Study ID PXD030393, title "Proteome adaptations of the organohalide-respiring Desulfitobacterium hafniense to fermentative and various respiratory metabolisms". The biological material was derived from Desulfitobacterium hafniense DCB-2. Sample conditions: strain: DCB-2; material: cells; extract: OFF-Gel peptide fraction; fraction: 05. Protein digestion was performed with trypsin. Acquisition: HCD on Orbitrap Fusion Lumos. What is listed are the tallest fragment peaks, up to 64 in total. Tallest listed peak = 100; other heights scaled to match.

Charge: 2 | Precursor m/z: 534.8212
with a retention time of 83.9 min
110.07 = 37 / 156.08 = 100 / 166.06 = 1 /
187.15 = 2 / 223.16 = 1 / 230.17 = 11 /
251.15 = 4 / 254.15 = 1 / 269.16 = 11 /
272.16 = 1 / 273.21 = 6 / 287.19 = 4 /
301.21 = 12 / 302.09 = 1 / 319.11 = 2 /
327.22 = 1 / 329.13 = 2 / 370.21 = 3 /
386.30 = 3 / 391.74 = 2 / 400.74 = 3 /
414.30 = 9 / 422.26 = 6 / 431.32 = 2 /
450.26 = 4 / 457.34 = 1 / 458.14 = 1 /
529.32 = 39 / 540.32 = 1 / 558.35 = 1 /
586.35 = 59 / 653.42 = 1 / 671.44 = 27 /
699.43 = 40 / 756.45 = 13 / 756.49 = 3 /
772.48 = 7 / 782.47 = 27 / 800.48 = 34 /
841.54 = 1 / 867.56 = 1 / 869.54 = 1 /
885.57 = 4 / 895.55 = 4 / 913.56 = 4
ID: (tmt)-ALDGITLH (99%)
Molecular formula: C45[13C]4H82N11[15N]O14
Calculated mass: 1067.6178 Da
Error: +9.4 ppm
Share of listed intensity explained: 89%
Protein: Rqc2 homolog RqcH (rqcH, B8FSE3)
Protein's organism: Desulfitobacterium hafniense
Order not fixed by the main ion series: none
Ion assignments: 110.07 [imm H] | 156.08 [y1] | 230.17 [tag ion] | 251.15 [y2-H2O] | 254.15 [internal GIT-H2O] | 269.16 [y2] | 272.16 [internal GIT] | 273.21 [a1] | 301.21 [b1] | 370.21 [y3] | 386.30 [a2] | 414.30 [b2] | 529.32 [b3] | 540.32 [y5] | 558.35 [a4] | 586.35 [b4] | 671.44 [a5] | 699.43 [b5] | 772.48 [a6] | 782.47 [b6-H2O] | 800.48 [b6] | 885.57 [a7] | 895.55 [b7-H2O] | 913.56 [b7]